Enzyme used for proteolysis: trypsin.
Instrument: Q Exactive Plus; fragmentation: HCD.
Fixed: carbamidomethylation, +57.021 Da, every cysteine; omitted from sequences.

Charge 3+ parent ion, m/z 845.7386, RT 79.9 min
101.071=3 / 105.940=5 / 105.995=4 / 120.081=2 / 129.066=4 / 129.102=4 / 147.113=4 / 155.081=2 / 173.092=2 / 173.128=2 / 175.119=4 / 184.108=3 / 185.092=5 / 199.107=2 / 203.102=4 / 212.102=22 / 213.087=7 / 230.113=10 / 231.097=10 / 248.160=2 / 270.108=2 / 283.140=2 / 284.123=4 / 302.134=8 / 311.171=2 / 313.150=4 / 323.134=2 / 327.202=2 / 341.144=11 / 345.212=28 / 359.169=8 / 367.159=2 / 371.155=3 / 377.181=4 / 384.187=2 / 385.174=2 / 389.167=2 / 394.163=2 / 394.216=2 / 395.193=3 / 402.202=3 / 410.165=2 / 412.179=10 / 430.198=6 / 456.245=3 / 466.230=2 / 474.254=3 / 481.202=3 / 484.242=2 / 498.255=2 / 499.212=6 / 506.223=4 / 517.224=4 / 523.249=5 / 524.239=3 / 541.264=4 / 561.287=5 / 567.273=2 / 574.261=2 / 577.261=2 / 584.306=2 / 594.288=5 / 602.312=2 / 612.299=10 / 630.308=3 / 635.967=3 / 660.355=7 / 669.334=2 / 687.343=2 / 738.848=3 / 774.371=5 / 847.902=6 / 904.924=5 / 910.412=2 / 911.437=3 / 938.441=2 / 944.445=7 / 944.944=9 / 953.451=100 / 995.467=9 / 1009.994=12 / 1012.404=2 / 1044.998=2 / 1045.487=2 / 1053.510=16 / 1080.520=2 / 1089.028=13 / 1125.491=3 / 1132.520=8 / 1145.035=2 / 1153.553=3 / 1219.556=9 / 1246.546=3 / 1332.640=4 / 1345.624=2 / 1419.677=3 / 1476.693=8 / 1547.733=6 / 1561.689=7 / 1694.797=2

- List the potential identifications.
  GATEASLPNFAGSLSHGYDVSEPTK - 99%

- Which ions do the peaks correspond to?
  147.113 = y1, 248.160 = y2, 345.212 = y3, 474.254 = y4, 561.287 = y5, 660.355 = y6, 938.441 = y8, 995.467 = y9, 1132.520 = y10, 1219.556 = y11, 1332.640 = y12, 1419.677 = y13, 1476.693 = y14, 738.848 = y14++, 1547.733 = y15, 774.371 = y15++, 1694.797 = y16, 847.902 = y16++, 904.924 = y17++, 953.451 = y18++, 1009.994 = y19++, 1053.510 = y20++, 1089.028 = y21++, 1153.553 = y22++, 129.066 = b2, 230.113 = b3, 517.224 = b6, 630.308 = b7, 129.102 = y1-H2O, 327.202 = y3-H2O, 456.245 = y4-H2O, 944.445 = y18-H2O++, 944.944 = y18-NH3++, 1044.998 = y20-NH3++, 1080.520 = y21-NH3++, 1145.035 = y22-NH3++, 212.102 = b3-H2O, 341.144 = b4-H2O, 412.179 = b5-H2O, 499.212 = b6-H2O, 612.299 = b7-H2O, 101.071 = a2, 602.312 = a7, 155.081 = int. AT-H2O, 173.092 = int. AT, 199.107 = int. PT, 203.102 = int. TE-CO, 213.087 = int. TE-H2O, 231.097 = int. TE, 284.123 = int. ATE-H2O, 302.134 = int. ATE, 359.169 = int. PNF, 389.167 = int. TEAS, 574.261 = int. PNFAGS, 120.081 = imm. F